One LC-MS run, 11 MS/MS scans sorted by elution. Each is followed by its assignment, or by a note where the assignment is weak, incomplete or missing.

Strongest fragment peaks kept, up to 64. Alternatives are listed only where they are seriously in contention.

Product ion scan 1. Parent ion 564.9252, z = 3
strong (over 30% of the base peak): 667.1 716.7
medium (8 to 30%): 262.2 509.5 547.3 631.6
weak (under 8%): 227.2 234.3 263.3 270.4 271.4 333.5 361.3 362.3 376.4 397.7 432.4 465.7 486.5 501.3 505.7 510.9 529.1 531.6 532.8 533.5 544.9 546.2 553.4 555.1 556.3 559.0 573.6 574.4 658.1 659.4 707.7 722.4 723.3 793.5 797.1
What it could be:
- TC(cam)VADESHAGC(cam)EK(tmt) 90%
Formula: C64[13C]4H110N19[15N]O26S2
Explained intensity: 79%
Protein match: Albumin (ALB, P02769)
Position in protein: 76-88
Taxon: Bos taurus
Ion assignments: 262.2 (b2); 361.3 (b3); 362.3 (b3 13C); 376.4 (y1); 432.4 (b4); 509.5 (y7++); 547.3 (b5); 559.0 (prec-H2O+++); 631.6 (y9++); 667.1 (y10++); 716.7 (y11++); 722.4 (y4); 723.3 (y4 13C)

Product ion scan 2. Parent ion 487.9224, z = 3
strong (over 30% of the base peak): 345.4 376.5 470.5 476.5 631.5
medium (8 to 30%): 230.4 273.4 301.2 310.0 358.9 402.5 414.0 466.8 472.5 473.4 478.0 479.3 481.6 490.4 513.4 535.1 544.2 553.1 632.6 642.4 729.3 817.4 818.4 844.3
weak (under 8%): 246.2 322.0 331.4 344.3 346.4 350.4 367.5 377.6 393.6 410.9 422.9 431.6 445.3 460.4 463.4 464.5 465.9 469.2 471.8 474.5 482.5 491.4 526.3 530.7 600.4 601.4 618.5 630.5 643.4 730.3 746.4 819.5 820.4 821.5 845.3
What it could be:
- HLVYESDQNK(tmt) 99%
Formula: C61[13C]4H101N16[15N]O21
Explained intensity: 27%
Protein match: Calumenin (Calu, O35887)
Position in protein: 272-281
Taxon: Mus musculus
Ion assignments: 310.0 (y3++); 350.4 (b3); 376.5 (y1); 377.6 (y1 13C); 410.9 (y5++); 414.0 (b7-H2O++); 422.9 (b7++); 473.4 (y2-NH3); 474.5 (y2-NH3 13C); 478.0 (b8-H2O++); 490.4 (y2); 491.4 (y2 13C); 513.4 (b4); 544.2 (b9++); 618.5 (y3); 642.4 (b5); 643.4 (b5 13C); 729.3 (b6); 844.3 (b7); 845.3 (b7 13C)

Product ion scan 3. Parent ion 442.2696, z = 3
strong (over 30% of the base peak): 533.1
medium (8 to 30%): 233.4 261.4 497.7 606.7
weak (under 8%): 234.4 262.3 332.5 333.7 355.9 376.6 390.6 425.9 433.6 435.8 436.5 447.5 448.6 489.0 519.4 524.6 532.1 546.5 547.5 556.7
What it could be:
- IFAPNHVVAK(tmt) 99%
Formula: C60[13C]4H102N15[15N]O14
Explained intensity: 87%
Protein match: Large ribosomal subunit protein eL20 (Rpl18a, P62717)
Position in protein: 32-41
Taxon: Mus musculus
Ion assignments: 233.4 (a2); 261.4 (b2); 332.5 (b3); 376.6 (y1); 390.6 (b7++); 447.5 (y2); 448.6 (y2 13C); 497.7 (y7++); 533.1 (y8++); 546.5 (y3); 547.5 (y3 13C); 606.7 (y9++)

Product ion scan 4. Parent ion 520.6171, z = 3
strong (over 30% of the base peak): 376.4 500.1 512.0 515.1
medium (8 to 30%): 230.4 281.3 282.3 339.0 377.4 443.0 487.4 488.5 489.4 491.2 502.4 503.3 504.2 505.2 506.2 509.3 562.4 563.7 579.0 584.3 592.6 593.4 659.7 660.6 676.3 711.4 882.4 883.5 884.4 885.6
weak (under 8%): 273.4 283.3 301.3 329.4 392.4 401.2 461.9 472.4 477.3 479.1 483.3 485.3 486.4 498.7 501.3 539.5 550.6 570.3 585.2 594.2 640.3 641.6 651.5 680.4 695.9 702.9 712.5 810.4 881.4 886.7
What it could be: none found

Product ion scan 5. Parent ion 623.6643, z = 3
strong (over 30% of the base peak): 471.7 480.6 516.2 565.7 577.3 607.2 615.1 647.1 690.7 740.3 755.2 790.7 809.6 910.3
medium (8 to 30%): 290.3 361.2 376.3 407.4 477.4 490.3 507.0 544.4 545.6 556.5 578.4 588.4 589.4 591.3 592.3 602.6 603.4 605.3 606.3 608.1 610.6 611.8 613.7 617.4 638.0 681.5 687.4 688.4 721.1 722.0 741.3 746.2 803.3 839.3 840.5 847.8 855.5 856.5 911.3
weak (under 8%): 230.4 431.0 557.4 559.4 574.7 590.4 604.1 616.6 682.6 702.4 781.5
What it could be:
- K(tmt)MGVQSVAVYSEADR 90%
Formula: C77[13C]4H134N21[15N]O26S
Explained intensity: 56%
Protein match: Methylcrotonoyl-CoA carboxylase subunit alpha, mitochondrial (Mccc1, Q99MR8)
Position in protein: 66-80
Taxon: Mus musculus
Ion assignments: 290.3 (y2); 361.2 (y3); 431.0 (b6++); 480.6 (b7++); 490.3 (y4); 516.2 (b8++); 556.5 (b9-H2O++); 559.4 (y5-H2O); 565.7 (b9++); 577.3 (y5); 578.4 (y5 13C); 638.0 (b10-H2O++); 647.1 (b10++); 690.7 (b11++ or y13++); 740.3 (y6); 741.3 (y6 13C); 755.2 (b12++); 781.5 (b13-H2O++); 790.7 (b13++); 839.3 (y7); 840.5 (y7 13C); 847.8 (b14++); 910.3 (y8); 911.3 (y8 13C)

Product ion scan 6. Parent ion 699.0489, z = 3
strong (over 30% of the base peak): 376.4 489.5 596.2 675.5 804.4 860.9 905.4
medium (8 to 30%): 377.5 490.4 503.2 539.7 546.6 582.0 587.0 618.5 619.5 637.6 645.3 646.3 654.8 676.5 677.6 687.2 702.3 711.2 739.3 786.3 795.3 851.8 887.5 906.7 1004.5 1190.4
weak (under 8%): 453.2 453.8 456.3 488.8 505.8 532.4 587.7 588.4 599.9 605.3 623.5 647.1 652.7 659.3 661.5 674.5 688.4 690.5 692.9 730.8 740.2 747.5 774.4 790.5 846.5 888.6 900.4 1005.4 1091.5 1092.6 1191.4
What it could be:
- IDADK(tmt)DGFVTEGELK(tmt) 99%
Formula: C87[13C]8H153N19[15N]2O31
Explained intensity: 67%
Protein match: Calumenin (Calu, Q6XLQ8)
Position in protein: 80-94
Taxon: Mus musculus
Ion assignments: 376.4 (y1); 377.5 (y1 13C); 489.5 (y2); 490.4 (y2 13C); 503.2 (y7++); 546.6 (b8++); 587.0 (b9-H2O++); 596.2 (b9++); 618.5 (y3); 619.5 (y3 13C); 637.6 (b10-H2O++); 646.3 (b10++); 675.5 (y4); 676.5 (y4 13C); 711.2 (b11++); 739.3 (b12++); 804.4 (y5); 860.9 (b14++); 887.5 (b6); 905.4 (y6); 1004.5 (y7); 1005.4 (y7 13C); 1091.5 (b8); 1092.6 (b8 13C)

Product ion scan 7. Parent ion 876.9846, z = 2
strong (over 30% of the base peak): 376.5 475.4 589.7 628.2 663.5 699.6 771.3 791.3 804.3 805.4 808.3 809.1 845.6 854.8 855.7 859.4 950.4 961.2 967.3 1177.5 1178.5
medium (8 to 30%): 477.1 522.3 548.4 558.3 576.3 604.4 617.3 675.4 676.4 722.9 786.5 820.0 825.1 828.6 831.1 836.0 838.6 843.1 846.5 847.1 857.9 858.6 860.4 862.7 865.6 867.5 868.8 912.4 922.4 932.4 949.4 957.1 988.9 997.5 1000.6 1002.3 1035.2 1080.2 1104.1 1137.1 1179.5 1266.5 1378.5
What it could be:
- LVSEFPYIEAEVK(tmt) 99%
Formula: C80[13C]4H130N15[15N]O24
Explained intensity: 26%
Protein match: Glycerol-3-phosphate dehydrogenase, mitochondrial (Gpd2, Q64521)
Position in protein: 526-538
Taxon: Mus musculus
Ion assignments: 376.5 (y1); 475.4 (y2); 548.4 (a5); 558.3 (b5-H2O); 576.3 (b5); 589.7 (y8++); 604.4 (y3); 675.4 (y4); 771.3 (y11++); 786.5 (y5-H2O); 804.3 (y5); 805.4 (y5 13C); 949.4 (b8); 1177.5 (y8)

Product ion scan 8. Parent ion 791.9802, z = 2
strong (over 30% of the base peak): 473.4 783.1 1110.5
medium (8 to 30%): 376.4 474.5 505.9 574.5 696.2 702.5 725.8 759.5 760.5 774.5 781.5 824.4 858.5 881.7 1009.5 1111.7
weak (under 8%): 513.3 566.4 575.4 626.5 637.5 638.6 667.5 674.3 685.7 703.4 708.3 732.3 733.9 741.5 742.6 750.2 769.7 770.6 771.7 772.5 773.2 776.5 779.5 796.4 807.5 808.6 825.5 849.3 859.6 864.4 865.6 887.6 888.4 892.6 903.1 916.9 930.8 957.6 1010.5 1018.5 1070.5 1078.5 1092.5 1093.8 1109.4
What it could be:
- NLWVLVVGQTPK(tmt) 99%
Formula: C72[13C]4H124N17[15N]O18
Explained intensity: 68%
Protein match: Carboxypeptidase M (Cpm, Q80V42)
Position in protein: 56-67
Taxon: Mus musculus
Ion assignments: 376.4 (y1); 473.4 (y2); 474.5 (y2 13C); 513.3 (b4); 574.5 (y3); 575.4 (y3 13C); 626.5 (b5); 702.5 (y4); 703.4 (y4 13C); 708.3 (b6-NH3); 741.5 (y5-H2O); 759.5 (y5); 760.5 (y5 13C); 783.1 (prec-H2O++); 807.5 (b7-NH3); 808.6 (b7-NH3 13C); 824.4 (b7); 825.5 (b7 13C); 858.5 (y6); 859.6 (y6 13C); 864.4 (b8-NH3); 865.6 (b8-NH3 13C); 881.7 (b8); 957.6 (y7); 1009.5 (b9); 1010.5 (b9 13C); 1110.5 (b10); 1111.7 (b10 13C)

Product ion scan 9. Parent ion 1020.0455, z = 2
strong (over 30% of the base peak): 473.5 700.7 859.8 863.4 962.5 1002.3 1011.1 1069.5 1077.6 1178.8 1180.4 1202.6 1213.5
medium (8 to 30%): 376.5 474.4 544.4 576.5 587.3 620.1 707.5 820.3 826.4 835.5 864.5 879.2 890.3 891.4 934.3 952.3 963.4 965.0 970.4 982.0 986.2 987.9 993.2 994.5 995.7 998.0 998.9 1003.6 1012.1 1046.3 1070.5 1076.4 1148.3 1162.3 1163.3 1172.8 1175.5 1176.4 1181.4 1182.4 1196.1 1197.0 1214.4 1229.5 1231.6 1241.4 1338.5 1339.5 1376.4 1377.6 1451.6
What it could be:
- (tmt)-DNQLYVWNNNFILR selected as M+1 25%
Ion assignments: 587.3 (b3); 863.4 (b5); 864.5 (b5 13C); 890.3 (y7); 962.5 (b6); 1076.4 (y8); 1175.5 (y9); 1338.5 (y10); 1339.5 (y10 13C); 1376.4 (b9); 1377.6 (b9 13C); 1451.6 (y11)

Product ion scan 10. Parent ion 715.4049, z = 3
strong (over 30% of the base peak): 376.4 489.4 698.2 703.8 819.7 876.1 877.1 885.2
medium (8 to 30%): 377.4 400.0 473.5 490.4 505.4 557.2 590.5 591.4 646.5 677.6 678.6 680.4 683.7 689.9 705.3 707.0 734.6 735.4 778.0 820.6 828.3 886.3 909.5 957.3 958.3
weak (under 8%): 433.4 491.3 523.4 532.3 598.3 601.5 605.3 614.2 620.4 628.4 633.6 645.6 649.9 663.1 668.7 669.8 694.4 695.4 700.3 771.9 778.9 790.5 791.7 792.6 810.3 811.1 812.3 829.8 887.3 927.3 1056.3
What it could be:
- EVLTGNDEVIGQVLSTLK(tmt) 90%
Formula: C91[13C]4H163N22[15N]O32
Explained intensity: 36%
Protein match: V-type proton ATPase subunit S1 (Atp6ap1, Q9R1Q9)
Position in protein: 188-205
Taxon: Mus musculus
Ion assignments: 376.4 (y1); 377.4 (y1 13C); 489.4 (y2); 490.4 (y2 13C); 590.5 (y3); 628.4 (b12++); 677.6 (y4); 734.6 (b14++); 778.0 (b15++); 790.5 (y5); 819.7 (b16-H2O++); 876.1 (b17-H2O++); 885.2 (b17++)

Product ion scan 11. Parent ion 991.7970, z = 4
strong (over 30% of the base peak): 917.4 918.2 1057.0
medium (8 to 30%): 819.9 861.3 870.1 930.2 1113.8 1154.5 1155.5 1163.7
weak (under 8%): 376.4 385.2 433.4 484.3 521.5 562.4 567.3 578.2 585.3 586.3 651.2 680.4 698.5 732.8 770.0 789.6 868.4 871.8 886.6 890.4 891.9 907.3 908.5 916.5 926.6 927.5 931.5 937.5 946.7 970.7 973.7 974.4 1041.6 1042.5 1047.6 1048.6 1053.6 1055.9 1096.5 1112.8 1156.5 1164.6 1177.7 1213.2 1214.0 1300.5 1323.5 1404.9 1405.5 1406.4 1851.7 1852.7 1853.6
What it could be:
- (tmt)-GEGIGLDVALPTGEVTLPGVSGDVSLPEIATGGLEGK(tmt) selected as M+1 99%
Formula: C169[13C]8H294N40[15N]2O59
Explained intensity: 49%
Protein match: AHNAK nucleoprotein (Ahnak, E9Q616)
Position in protein: 452-488
Taxon: Mus musculus
Ion assignments: 433.4 (y2); 562.4 (y3); 651.2 (y11++); 789.6 (y6); 819.9 (b15++); 861.3 (b16-H2O++); 870.1 (b16++); 886.6 (y16++); 930.2 (y17++); 1041.6 (b9); 1042.5 (b9 13C); 1047.6 (y20-H2O++); 1057.0 (y20++); 1154.5 (b10 or y22-H2O++); 1163.7 (y22++); 1323.5 (b26-H2O++); 1405.5 (y27++)

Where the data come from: Sample organism: Mus musculus. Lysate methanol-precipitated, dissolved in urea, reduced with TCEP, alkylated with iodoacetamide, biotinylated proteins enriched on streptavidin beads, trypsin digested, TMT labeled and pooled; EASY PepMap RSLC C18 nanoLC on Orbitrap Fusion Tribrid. The sample: strain: C2C12; material: myoblast cells; treatment: APEX-galectin-1 proximity labeling; extract: streptavidin enrichment of biotinylated proteins. The proteins underwent trypsin digestion. The instrument in this experiment was Orbitrap Fusion; ions were fragmented by CID. Low-resolution MS/MS; allow 0.5 m/z on fragment masses.